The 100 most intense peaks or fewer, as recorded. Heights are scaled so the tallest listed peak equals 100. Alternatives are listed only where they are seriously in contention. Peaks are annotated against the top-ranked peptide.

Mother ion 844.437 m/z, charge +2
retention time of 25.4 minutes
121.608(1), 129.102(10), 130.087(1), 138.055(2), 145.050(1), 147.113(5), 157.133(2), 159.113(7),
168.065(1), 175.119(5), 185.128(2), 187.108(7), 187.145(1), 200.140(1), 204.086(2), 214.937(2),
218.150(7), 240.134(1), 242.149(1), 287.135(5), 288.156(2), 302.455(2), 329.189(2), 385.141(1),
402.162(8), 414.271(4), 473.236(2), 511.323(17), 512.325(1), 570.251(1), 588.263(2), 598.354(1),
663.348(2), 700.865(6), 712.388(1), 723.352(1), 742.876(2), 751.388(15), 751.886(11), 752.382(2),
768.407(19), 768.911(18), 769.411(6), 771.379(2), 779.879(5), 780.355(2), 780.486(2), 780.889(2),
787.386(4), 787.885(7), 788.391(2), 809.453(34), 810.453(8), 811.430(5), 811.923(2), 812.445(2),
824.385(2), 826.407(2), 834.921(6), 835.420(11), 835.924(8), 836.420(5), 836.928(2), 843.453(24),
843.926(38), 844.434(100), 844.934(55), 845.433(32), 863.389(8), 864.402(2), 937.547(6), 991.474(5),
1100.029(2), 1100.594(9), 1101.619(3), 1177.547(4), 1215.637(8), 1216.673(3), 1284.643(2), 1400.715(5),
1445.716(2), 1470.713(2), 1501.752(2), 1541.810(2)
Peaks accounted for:
y1 147.113
y2 218.150
y4 414.271
y5 511.323
y6 598.354
y8 809.453
y9 937.547
y11 1215.637
y13 1400.715
y13++ 700.865
y14 1501.752
y14++ 751.388
b2 187.108
b3 288.156
b5 473.236
b6 588.263
b11 1177.547
b14 1470.713
b15++ 771.379
y1-H2O 129.102
y1-NH3 130.087
y2-H2O 200.140
y12-H2O++ 663.348
y14-NH3++ 742.876
b6-H2O 570.251
a2 159.113
parent++ 844.434
internal-TGQ 287.135
internal-TGQD 402.162
y5 13C 512.325
y14++ 13C 751.886
y14++ 13C2 752.382
y8 13C 810.453
parent++ 13C 844.934
parent++ 13C2 845.433
Proposed sequence: SVTGQDYKPNSPPVAK
How sure: 99%
Next best: none
Elemental formula: C74H118N20O25
Bond coverage: 11 of 15
From protein: Bifunctional glutamate/proline--tRNA ligase (A0A7M7QFY7)

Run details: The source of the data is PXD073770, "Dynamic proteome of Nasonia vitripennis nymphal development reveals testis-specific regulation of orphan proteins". Sample organism: Nasonia vitripennis. Enzymatic digestion was performed using trypsin. Spectrometer: Q Exactive HF.